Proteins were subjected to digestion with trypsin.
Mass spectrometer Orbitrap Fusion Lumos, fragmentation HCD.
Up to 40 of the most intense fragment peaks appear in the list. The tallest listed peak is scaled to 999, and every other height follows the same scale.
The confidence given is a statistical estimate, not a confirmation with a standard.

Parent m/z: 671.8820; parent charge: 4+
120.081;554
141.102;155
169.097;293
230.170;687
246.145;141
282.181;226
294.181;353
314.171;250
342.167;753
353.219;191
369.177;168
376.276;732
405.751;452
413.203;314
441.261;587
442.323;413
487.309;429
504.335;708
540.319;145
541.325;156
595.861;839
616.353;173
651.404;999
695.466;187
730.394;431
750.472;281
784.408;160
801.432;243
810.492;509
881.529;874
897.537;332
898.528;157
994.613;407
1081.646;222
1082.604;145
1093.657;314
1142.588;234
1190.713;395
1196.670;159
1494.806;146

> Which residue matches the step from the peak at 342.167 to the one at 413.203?
The peaks are 71.036 apart, matching alanine (A) with residue mass 71.037.

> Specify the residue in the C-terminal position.
The residue is lysine (K).

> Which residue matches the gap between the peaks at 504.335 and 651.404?
Peak-to-peak difference 147.069; matches phenylalanine (F), residue mass 147.068.

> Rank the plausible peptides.
[+42.0106]-ADLANEEK[+229.1629]PAIAPPVFVFQK[+229.1629]
Confidence: confident

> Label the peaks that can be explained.
376.276	y1
504.335	y2
651.404	y3
750.472	y4
897.537	y5
1093.657	y7
1190.713	y8
595.861	y8(2+)
342.167	b3
413.203	b4
1142.588	b8
1494.806	b12
487.309	y2-17
314.171	a3
141.102	internal PA-28
169.097	internal PA
282.181	internal PAI
294.181	internal PPV
353.219	internal PAIA
540.319	internal PPVFV
616.353	internal EEK[+229.1629]
730.394	internal NEEK[+229.1629]
120.081	Imm-F
230.170	intact tag

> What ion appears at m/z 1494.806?
The signal at m/z 1494.806 is annotated b12: the first 12 residues (ADLANEEKPAIA), charge 1+.

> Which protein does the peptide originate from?
Ran-binding protein 3 (RANBP3, Q9H6Z4), residues 2 to 21.

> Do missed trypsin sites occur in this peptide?
None were missed.

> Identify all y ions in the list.
y1, y2, y3, y4, y5, y7 and y8.